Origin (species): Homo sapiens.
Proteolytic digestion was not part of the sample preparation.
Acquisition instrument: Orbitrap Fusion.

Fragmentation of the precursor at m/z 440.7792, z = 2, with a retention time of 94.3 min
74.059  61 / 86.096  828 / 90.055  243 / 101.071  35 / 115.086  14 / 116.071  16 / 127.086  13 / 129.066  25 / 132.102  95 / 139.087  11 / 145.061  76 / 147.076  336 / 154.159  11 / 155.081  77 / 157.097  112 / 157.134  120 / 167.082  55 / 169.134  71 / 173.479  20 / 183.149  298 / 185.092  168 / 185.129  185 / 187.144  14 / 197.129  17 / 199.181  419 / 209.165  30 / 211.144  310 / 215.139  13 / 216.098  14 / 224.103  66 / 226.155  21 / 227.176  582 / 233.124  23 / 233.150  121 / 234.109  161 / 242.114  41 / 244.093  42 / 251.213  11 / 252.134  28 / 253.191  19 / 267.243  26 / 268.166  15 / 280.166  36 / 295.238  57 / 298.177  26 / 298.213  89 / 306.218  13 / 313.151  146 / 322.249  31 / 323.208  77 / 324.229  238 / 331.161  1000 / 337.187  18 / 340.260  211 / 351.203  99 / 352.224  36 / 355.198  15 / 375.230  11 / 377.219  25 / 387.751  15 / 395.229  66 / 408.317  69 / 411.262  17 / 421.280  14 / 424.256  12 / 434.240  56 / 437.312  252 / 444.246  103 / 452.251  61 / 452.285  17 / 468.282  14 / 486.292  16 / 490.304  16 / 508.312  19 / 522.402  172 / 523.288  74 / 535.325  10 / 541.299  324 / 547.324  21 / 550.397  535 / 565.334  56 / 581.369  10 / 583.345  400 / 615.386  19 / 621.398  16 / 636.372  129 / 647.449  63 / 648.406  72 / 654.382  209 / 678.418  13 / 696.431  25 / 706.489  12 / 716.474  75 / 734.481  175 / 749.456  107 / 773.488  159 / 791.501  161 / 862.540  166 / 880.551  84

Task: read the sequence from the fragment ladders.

Converting the precursor at m/z 440.7792 (2+) to neutral mass gives 879.544 Da.

The y ladder begins at 19.018 (water plus a proton) and is read from the C-terminus:
y1 90.055: +71.037 = A
y2 147.076: +57.021 = G
y3 234.109: +87.033 = S
y4 331.161: +97.052 = P
y5 444.246: +113.085 = L/I
y6 541.299: +97.053 = P
y7 654.382: +113.083 = L/I
Beyond the last y ion, up to the whole peptide (MH+): 226.17 = a mass that would fit L/I + L/I

The b ions, taken from the N-terminus, build up from a proton (1.007):
b2 227.176: +226.169 = a mass that would fit L/I + L/I
b3 340.260: +113.084 = L/I
b4 437.312: +97.052 = P
b5 550.397: +113.085 = L/I
b6 647.449: +97.052 = P
b7 734.481: +87.032 = S
b8 791.501: +57.020 = G
From the last b ion to the whole peptide (MH+, less water): 71.04 = A

Result: <gap 226.169>LPLPSGA, incomplete where a mass is shown. L is written for L/I.

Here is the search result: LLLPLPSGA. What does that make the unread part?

226.169 = LL (calculated 226.168)
The peptide's calculated mass is 879.543 Da.

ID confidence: 0.99
Peaks accounted for: y1 at 90.06 | y2 at 147.08 | y3 at 234.11 | y4 at 331.16 | y5 at 444.25 | y6 at 541.30 | y7 at 654.38 | b2 at 227.18 | b3 at 340.26 | b4 at 437.31 | b5 at 550.40 | b6 at 647.45 | b7 at 734.48 | b8 at 791.50 | y2-H2O at 129.07 | y3-H2O at 216.10 | y4-H2O at 313.15 | y6-H2O at 523.29 | y7-H2O at 636.37 | y8-H2O at 749.46 | b2-H2O at 209.17 | b3-H2O at 322.25 | b7-H2O at 716.47 | b8-H2O at 773.49 | a2 at 199.18 | a5 at 522.40 | a7 at 706.49 | precursor at 880.55 | internal SG at 145.06 | internal PS-CO at 157.10 | internal PS-H2O at 167.08 | internal LP-CO at 183.15 | internal PS at 185.09 | internal LP at 211.14 | internal PSG-H2O at 224.10 | internal PSG at 242.11 | internal LPS-H2O at 280.17 | internal LPS at 298.18 | internal LLP at 324.23 | internal LPSG at 355.20 | internal PLPS at 395.23 | internal LPLP at 421.28 | internal PLPSG at 452.25 | immonium L/I at 86.10